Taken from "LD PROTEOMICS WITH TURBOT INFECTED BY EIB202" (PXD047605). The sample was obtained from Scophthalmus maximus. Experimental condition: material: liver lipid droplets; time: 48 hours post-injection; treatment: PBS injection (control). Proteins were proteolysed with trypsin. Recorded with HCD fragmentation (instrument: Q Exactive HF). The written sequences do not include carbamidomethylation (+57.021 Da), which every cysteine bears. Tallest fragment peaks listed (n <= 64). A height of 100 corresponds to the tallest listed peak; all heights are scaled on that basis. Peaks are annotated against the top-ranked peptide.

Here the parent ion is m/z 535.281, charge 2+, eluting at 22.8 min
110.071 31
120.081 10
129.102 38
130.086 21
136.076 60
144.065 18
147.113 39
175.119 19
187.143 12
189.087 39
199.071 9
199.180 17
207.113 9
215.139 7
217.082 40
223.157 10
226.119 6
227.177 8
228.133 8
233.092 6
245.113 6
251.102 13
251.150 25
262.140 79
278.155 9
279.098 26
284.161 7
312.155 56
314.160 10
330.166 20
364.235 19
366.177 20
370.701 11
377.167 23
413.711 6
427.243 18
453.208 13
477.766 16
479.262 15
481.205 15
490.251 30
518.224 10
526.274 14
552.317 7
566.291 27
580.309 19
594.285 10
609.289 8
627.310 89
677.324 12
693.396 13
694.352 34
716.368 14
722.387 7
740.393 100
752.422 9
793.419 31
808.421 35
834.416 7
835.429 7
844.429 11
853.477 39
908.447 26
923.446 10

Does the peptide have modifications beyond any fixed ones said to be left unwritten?
No, nothing to report.

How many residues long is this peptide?
9 residues in total.

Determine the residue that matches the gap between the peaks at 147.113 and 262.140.
That is a gap of 115.027, so it matches aspartate (D) (residue mass 115.027).

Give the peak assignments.
110.07,imm H
129.10,y1-H2O
130.09,y1-NH3
147.11,y1
187.14,internal-TI-CO
189.09,a2
199.07,b2-H2O
199.18,internal-IL-CO
215.14,internal-TI
217.08,b2
223.16,internal-LH-CO
227.18,internal-IL
245.11,y2-NH3
251.15,internal-LH
262.14,y2
312.16,b3-H2O
314.16,y5++
330.17,b3
364.24,internal-ILH
366.18,internal-HID
370.70,y6++
377.17,y3
427.24,y7++
477.77,y8++
479.26,internal-LHID
481.21,internal-HIDD
490.25,y4
526.27,prec-H2O++
552.32,a5
580.31,b5
627.31,y5
693.40,b6
722.39,y6-H2O
740.39,y6
808.42,b7
853.48,y7
923.45,b8

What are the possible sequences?
DTILHIDDK
Reliability: 99%
Further peaks fit a co-eluting peptide: YDVQLYDR, 2+, precursor 536.26. Ions: y1 175.12, b2 279.10, y3 453.21, y4 566.29, y5 694.35, y6 793.42, y7 908.45